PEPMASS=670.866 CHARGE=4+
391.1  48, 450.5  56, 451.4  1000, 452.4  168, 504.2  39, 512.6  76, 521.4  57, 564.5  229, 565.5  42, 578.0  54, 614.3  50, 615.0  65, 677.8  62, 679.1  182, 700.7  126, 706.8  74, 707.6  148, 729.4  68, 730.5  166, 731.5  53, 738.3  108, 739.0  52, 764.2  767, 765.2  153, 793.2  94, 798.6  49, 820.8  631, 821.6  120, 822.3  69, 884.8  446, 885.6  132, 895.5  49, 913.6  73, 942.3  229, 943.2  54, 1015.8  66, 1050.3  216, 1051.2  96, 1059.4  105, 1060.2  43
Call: [+304.2054]-YFDVRELEGLLQDM[+15.9949]SIK[+304.2054]
Chance of being right: 0.99
Other possibilities: nothing close
Chemical formula: C106[13C]14H194N28[15N]2O36S
Calculated monoisotopic mass: 2679.4403 Da
Cleavages seen: 10 of 16
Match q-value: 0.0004
Protein match: MIA SH3 domain ER export factor 3 (Mia3, A0ABK0LMS4)
Location: 930-946
Annotated peaks:
  451.4 y1
  764.2 b10^2
  820.8 b11^2
  884.8 b12^2
  564.5 y2
  942.3 b13^2
  1050.3 b15-H2O^2
  679.1 b8^2
  452.4 y1 isotope
  730.5 b3
  707.6 b9^2
  1059.4 b15^2
  913.6 y5
  1015.8 b14^2
  521.4 y6^2
  578.0 y7^2
  731.5 b3 isotope
  798.6 y4
  895.5 y5-H2O
  565.5 y2 isotope

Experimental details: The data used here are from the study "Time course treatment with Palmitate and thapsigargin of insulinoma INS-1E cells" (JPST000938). This one is from Rattus rattus. Recorded for this sample: material: INS-1E insulinoma cells; strain: INS-1E. Digestion protease: trypsin. How were the spectra acquired? On LTQ Orbitrap Velos, using CID. Low-resolution MS/MS; allow 0.5 m/z on fragment masses.